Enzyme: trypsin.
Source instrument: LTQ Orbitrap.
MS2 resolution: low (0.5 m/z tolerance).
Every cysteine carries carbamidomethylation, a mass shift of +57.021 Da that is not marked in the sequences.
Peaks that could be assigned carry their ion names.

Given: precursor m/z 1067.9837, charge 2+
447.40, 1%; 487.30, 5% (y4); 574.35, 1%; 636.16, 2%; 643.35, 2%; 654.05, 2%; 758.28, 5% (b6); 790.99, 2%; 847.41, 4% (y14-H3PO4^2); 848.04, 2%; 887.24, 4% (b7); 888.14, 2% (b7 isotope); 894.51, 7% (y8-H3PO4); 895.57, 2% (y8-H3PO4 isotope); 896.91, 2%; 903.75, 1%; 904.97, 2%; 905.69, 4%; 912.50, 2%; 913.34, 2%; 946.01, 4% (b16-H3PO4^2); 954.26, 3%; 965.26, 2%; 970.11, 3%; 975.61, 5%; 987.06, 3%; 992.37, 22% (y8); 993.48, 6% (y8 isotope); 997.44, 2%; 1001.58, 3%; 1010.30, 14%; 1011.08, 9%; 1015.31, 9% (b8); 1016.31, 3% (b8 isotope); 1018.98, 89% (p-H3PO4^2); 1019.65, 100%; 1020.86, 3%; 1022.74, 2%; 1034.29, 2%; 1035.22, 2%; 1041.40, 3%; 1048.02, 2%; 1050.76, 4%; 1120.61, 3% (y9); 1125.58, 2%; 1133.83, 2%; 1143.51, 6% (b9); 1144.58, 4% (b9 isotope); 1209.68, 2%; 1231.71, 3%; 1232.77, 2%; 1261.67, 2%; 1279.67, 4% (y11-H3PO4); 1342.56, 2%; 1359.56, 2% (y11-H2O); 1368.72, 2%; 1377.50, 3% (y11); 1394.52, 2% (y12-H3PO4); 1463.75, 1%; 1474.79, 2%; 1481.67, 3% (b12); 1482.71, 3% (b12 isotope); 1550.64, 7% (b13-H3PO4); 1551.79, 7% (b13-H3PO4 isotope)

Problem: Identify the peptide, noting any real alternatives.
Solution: VEDLWDEQKPQLS[Phospho]PNEK [very strong, 99%]